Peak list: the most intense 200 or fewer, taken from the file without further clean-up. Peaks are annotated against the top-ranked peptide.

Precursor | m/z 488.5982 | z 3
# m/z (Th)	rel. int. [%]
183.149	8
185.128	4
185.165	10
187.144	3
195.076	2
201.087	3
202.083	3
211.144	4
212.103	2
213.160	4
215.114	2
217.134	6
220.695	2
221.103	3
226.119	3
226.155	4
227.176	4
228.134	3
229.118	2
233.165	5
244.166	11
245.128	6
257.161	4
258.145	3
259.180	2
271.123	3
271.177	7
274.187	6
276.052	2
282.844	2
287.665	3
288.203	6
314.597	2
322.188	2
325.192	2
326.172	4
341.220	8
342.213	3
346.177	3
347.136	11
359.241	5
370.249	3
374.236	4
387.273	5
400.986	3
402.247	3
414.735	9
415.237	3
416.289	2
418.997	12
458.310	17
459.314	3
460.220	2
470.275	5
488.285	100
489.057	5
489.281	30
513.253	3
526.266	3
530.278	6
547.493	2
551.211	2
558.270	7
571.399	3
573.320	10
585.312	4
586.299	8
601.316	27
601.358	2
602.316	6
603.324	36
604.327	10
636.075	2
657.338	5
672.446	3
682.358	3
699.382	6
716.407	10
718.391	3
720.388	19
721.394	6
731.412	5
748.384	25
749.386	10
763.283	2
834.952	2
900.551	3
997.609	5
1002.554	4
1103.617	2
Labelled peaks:
y2 +LR	288.203
y3 +N	402.247
y5 +NS	603.324
y6 +L	716.407
b4	530.278
b5 +A	601.316
b6 +F	748.384
y2-NH3	271.177
y5-H2O	585.312
y5-NH3	586.299
y6-NH3	699.382
b2-NH3	271.123
b4-NH3	513.253
a5	573.320
a6	720.388
int. RELA	470.275
b5 13C	602.316
y5 13C	604.327
a6 13C	721.394
b6 13C	749.386
Call: MRELAFLNSNLR
Confidence: confident, 99%
Could also be: nothing close
Modifications: none | Chemical formula: C63H106N20O18S | Theoretical neutral mass: 1462.7715 Da | Mass error: +0.9 ppm | Cleavages seen: 6 of 11 | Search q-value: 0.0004 | Protein match: DNA gyrase subunit B (gyrB, Q8KAA3) | Neutral mass: 1462.773 Da | Residues whose order the peaks leave open: M1-L4, N8-S9, L11-R12
Another precursor seems to contribute: VINM[+15.9949]HTIKPIDTLAIVR, 4+, precursor 488.29. Ions: b2 213.160, y2 274.187, y3 387.273, y4 458.310, y5 571.399, y6 672.446, y8 900.551, y9 997.609

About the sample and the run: Organism(s): Chlorobaculum tepidum TLS. The sample: material: whole cell lysate; time: 40 hours post incubation. The protease used was trypsin. The fragmentation method was HCD.